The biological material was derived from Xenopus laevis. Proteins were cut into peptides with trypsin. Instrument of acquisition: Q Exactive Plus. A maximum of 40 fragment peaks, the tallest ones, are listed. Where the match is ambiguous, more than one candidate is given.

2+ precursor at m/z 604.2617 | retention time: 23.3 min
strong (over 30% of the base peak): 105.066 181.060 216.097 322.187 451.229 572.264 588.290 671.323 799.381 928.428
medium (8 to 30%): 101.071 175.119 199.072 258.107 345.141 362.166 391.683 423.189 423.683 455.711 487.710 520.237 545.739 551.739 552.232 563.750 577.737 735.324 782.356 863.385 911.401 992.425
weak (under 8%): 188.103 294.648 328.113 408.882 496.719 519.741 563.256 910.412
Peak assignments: 216.097 -> b2 | 322.187 -> y2 | 928.428 -> y7-64 | 588.290 -> y4 | 572.264 -> precursor-64^2+ | 671.323 -> y5-64 | 451.229 -> y3 | 799.381 -> y6-64 | 992.425 -> y7 | 175.119 -> y1 | 735.324 -> y5 | 863.385 -> y6 | 345.141 -> b3 | 199.072 -> b2-17 | 487.710 -> y7-18^2+ | 423.683 -> y6-17^2+ | 258.107 -> internal QE | 551.739 -> y8-18^2+ | 101.071 -> Imm-Q | 423.189 -> y6-18^2+ | 552.232 -> y8-17^2+ | 294.648 -> y4^2+ | 496.719 -> y7^2+ | 188.103 -> a2 | 328.113 -> b3-17
Top hit: SQEQM(ox)HEFR, probability 99%
Mods: oxidation on M5; Molecular formula: C49H74N16O18S; Calculated monoisotopic mass: 1206.5088 Da; Explained intensity: 71%; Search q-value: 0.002; Stretches of unproven order: S1-Q2